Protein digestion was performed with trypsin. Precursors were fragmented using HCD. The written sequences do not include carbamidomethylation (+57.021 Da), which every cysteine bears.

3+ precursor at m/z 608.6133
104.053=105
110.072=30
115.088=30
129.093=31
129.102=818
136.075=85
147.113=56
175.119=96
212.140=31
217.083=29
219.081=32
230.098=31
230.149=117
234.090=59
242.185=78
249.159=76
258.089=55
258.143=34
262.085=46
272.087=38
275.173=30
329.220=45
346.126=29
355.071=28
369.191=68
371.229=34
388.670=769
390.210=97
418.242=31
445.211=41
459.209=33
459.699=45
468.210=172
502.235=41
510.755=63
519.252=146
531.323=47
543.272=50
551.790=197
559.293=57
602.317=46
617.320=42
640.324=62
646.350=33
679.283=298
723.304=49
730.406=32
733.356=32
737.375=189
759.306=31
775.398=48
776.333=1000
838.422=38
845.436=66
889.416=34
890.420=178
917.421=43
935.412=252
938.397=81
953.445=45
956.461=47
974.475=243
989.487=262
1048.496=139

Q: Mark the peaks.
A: 175.12 -> y1 | 390.21 -> y3 | 519.25 -> y4 | 679.28 -> y5 | 776.33 -> y6 | 388.67 -> y6²⁺ | 889.42 -> y7 | 445.21 -> y7²⁺ | 129.10 -> b2²⁺ | 602.32 -> b5 | 733.36 -> b6 | 935.41 -> b8 | 468.21 -> b8²⁺ | 1048.50 -> b9 | 759.31 -> y6-NH3 | 459.21 -> b8-H2O²⁺ | 459.70 -> b8-NH3²⁺ | 212.14 -> internal KT-H2O | 217.08 -> internal ES | 219.08 -> internal MS | 230.10 -> internal PC-CO | 230.15 -> internal KT | 258.09 -> internal PC | 346.13 -> internal TED | 104.05 -> immonium M

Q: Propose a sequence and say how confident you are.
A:
- KKTEDMSDLPCESQR (confidence 0.99)

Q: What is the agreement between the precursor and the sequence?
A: Since the calculated m/z is 608.6136, the error works out to -0.5 ppm.

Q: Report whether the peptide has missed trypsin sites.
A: The count is 2, after K1 and K2.

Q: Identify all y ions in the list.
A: y1, y3, y4, y5, y6 and y7.